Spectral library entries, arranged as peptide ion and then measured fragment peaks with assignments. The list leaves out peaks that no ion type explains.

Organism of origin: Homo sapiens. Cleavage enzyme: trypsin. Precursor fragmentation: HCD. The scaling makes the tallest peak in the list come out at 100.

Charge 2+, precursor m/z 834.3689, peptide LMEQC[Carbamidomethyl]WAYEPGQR
(159.092, 5) imm(W)
(175.119, 18) y1
(217.137, 26) a2
(240.097, 8) int. EQ-H2O
(245.131, 18) b2
(258.108, 8) int. EQ
(261.090, 6) int. ME
(374.174, 7) b3
(440.224, 10) y4-NH3
(457.251, 100) y4
(502.234, 5) b4
(586.295, 23) y5
(638.780, 5) y10-H2O 2+
(749.356, 36) y6
(820.393, 43) y7
(1006.471, 36) y8
(1166.505, 28) y9
(1294.552, 12) y10
(1423.603, 13) y11
Reliability: secure, 99%

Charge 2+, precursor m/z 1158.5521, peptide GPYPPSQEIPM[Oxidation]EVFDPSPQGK
(127.087, 3) a2
(136.076, 5) imm(Y)
(155.082, 12) b2
(226.118, 4) int. PQ
(300.135, 10) b3-H2O
(318.146, 4) b3
(387.206, 4) a4
(410.203, 4) int. PPSQ
(415.197, 4) b4
(429.247, 33) y4
(539.246, 13) int. PPSQE
(595.318, 4) y6-H2O
(613.332, 100) y6
(652.331, 27) int. PPSQEI
(728.356, 9) y7
(735.305, 5) int. PM[Oxidation]EVFD
(856.385, 12) b8
(875.430, 8) y8
(951.459, 3) y17 2+
(967.979, 36) y18-CH4SO 2+
(969.468, 40) b9
(999.980, 92) y18 2+
(1126.544, 12) prec-CH4SO 2+
(1283.629, 17) y12-CH4SO
(1347.627, 42) y12
(1639.759, 5) b15-CH4SO
(1703.764, 13) b15
(1901.898, 8) y17
Reliability: secure, 99%

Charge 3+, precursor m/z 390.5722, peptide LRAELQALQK
(129.103, 13) y1-H2O
(130.086, 6) y1-NH3
(147.113, 13) y1
(157.134, 7) int. AL-CO
(185.129, 6) int. AL
(201.087, 5) int. AE
(242.151, 12) int. LQ
(253.166, 11) b2-NH3
(257.161, 10) y2-H2O
(258.145, 24) y2-NH3
(270.193, 10) b2
(275.172, 16) y2
(313.188, 10) int. LQA
(341.230, 4) b3
(388.256, 23) y3
(442.277, 13) a4
(452.261, 4) b4-H2O
(459.293, 87) y4
(470.273, 100) b4
(555.361, 7) a5
(565.349, 7) b5-H2O
(570.326, 44) y5-NH3
(583.358, 43) b5
(587.352, 11) y5
(711.415, 10) b6
(782.449, 4) b7
Reliability: secure, 99%